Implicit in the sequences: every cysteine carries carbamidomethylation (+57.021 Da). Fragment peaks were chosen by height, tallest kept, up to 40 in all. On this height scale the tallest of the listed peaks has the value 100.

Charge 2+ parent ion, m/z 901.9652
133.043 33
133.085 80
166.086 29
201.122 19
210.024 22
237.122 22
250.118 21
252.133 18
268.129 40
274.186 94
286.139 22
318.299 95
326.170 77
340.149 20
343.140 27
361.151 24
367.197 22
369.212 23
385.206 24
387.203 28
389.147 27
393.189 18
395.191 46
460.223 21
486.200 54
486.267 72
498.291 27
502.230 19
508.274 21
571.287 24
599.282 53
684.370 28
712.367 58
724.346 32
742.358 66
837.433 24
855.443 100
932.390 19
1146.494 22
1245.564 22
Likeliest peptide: ELDPSTVLPLDCLLAF (85%)
Mass error: -0.7 ppm | Intensity explained: 22% | Organism: Mus musculus | Peptide ends: one end was not made by the enzyme | Order not fixed by the main ion series: E1-V7, P9-L14
Interpreted peaks:
855.443,b8
742.358,b7
133.043,immonium C(cam)
724.346,b7-H2O
166.086,y1
837.433,b8-H2O
237.122,y2
340.149,b3-H2O

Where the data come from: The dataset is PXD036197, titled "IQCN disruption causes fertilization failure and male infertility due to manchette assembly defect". The sample was sourced from Mus musculus. Recorded for this sample: strain: C57BL/6J; material: testis; time: 8 weeks of age; extract: calmodulin immunoprecipitation eluate. Enzymatic digestion was performed using trypsin. The instrument used was Q Exactive HF. Charge deconvolution was applied to those fragments whose charge was readable.